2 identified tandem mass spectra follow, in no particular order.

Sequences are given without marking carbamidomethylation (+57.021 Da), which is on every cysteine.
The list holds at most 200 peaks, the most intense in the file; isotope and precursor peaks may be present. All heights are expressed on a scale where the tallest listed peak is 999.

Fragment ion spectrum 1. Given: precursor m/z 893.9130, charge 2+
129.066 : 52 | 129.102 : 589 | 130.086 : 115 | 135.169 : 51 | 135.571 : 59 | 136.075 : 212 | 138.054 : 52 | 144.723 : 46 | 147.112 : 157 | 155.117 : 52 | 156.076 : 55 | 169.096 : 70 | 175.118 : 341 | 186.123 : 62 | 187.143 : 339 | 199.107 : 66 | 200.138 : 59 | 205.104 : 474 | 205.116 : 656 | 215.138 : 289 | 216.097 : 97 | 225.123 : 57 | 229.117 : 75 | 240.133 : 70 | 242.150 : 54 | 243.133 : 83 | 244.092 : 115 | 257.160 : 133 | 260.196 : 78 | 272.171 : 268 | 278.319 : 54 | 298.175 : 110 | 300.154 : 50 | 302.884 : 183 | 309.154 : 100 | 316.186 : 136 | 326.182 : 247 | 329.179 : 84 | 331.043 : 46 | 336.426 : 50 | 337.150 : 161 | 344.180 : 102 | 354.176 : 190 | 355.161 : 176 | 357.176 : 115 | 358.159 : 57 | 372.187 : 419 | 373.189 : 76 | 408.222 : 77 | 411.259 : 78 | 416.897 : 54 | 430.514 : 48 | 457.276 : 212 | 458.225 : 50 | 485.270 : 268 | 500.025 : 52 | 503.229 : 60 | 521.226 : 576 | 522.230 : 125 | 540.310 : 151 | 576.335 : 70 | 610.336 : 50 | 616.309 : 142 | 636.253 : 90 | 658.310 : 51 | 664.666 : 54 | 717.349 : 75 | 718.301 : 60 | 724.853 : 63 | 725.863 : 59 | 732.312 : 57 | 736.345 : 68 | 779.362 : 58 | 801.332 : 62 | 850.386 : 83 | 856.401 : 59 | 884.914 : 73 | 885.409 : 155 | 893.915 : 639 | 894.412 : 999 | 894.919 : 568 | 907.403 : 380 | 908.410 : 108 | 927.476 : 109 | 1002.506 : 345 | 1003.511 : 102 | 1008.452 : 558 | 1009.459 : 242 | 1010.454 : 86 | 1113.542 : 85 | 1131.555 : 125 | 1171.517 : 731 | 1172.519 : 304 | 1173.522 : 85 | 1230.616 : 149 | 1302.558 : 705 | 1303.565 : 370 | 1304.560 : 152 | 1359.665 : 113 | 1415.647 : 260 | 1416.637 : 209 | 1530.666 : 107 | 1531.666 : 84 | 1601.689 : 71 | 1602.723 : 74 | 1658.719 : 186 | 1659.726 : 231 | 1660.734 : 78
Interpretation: KGADIMYTGTLDCWR (99%)
Mods: only the fixed ones | Theoretical neutral mass: 1785.8178 Da | Protein: ADP/ATP translocase 1 (Slc25a4, P48962)
Interpreted peaks:
* 175.118 = y1
* 521.226 = y3
* 636.253 = y4
* 850.386 = y6
* 907.403 = y7
* 1008.452 = y8
* 1171.517 = y9
* 1302.558 = y10
* 1415.647 = y11
* 1530.666 = y12
* 1601.689 = y13
* 1658.719 = y14
* 186.123 = b2
* 257.160 = b3
* 372.187 = b4
* 485.270 = b5
* 616.309 = b6
* 732.312 = y5-NH3
* 169.096 = b2-NH3
* 240.133 = b3-NH3
* 354.176 = b4-H2O
* 355.161 = b4-NH3
* 457.276 = a5
* 884.914 = p-H2O++
* 893.915 = p++
* 129.066 = internal GA
* 229.117 = internal DI
* 244.092 = internal GAD
* 300.154 = internal ADI
* 357.176 = internal GADI
* 136.075 = immonium Y
* 373.189 = b4 13C
* 522.230 = y3 13C
* 894.412 = p++ 13C
* 894.919 = p++ 13C2
* 908.410 = y7 13C
* 1009.459 = y8 13C
* 1010.454 = y8 13C2
* 1172.519 = y9 13C
* 1173.522 = y9 13C2
* 1303.565 = y10 13C
* 1304.560 = y10 13C2
* 1531.666 = y12 13C
* 1659.726 = y14 13C
* 1660.734 = y14 13C2
Another precursor seems to contribute: TITLEVEPSDTIENVK, 2+, precursor 894.47. Ions: y1 147.112, b2 215.138, b3 316.186, y9 1002.506, y10 1131.555, y11 1230.616, y12 1359.665

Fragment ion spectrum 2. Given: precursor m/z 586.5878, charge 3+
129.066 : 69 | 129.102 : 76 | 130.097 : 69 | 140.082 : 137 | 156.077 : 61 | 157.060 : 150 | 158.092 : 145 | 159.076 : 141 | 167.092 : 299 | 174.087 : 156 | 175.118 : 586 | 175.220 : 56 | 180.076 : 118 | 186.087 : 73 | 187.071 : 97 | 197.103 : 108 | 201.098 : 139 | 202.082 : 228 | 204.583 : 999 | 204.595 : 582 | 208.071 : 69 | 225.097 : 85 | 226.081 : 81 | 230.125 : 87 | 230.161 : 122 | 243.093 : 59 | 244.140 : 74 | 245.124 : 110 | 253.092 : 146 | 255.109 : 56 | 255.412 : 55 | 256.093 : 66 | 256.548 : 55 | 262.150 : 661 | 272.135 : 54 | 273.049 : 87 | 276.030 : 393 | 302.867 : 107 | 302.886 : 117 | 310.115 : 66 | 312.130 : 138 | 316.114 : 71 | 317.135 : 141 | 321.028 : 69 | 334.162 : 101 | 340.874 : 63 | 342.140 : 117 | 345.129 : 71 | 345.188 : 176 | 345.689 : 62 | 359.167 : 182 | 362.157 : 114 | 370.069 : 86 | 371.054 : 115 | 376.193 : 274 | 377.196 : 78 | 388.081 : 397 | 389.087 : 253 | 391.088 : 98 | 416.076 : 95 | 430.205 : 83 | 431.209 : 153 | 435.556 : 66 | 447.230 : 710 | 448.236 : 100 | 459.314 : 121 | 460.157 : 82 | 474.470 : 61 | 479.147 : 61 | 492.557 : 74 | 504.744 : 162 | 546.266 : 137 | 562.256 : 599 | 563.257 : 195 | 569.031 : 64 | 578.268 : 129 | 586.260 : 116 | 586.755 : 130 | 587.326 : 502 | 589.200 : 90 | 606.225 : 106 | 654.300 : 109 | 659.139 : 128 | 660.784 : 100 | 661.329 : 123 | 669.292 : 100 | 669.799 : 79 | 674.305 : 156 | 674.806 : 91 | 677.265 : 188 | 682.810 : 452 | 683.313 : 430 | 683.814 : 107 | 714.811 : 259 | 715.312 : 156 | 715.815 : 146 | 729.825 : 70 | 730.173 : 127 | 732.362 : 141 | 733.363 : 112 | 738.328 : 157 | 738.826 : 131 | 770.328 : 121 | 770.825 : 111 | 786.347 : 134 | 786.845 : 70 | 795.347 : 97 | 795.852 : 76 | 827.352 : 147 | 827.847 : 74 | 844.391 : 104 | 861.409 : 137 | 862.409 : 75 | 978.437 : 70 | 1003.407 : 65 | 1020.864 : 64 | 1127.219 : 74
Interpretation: NSQGSEM(ox)FGDDDKRR (99%)
Mods: oxidation on M7 | Theoretical neutral mass: 1756.7435 Da | Protein: Desmoplakin (Dsp, E9Q557)
Interpreted peaks:
* 175.118 = y1
* 459.314 = y3
* 230.161 = y3++
* 345.188 = y5++
* 861.409 = y7
* 431.209 = y7++
* 504.744 = y8++
* 578.268 = y9++
* 714.811 = y12++
* 202.082 = b2
* 158.092 = y1-NH3
* 844.391 = y7-NH3
* 546.266 = y9-CH4SO++
* 682.810 = y12-CH4SO++
* 770.328 = y13-NH3++
* 312.130 = b3-H2O
* 174.087 = a2
* 345.689 = y5++ 13C
* 683.313 = y12-CH4SO++ 13C
* 683.814 = y12-CH4SO++ 13C2
* 715.312 = y12++ 13C
* 715.815 = y12++ 13C2
* 770.825 = y13-NH3++ 13C
* 862.409 = y7 13C

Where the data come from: Source organism: Mus musculus. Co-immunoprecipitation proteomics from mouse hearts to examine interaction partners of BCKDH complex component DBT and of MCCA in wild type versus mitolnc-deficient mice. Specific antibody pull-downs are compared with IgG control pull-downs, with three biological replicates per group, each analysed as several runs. Digest: trypsin. Instrument = Q Exactive; fragmentation = HCD.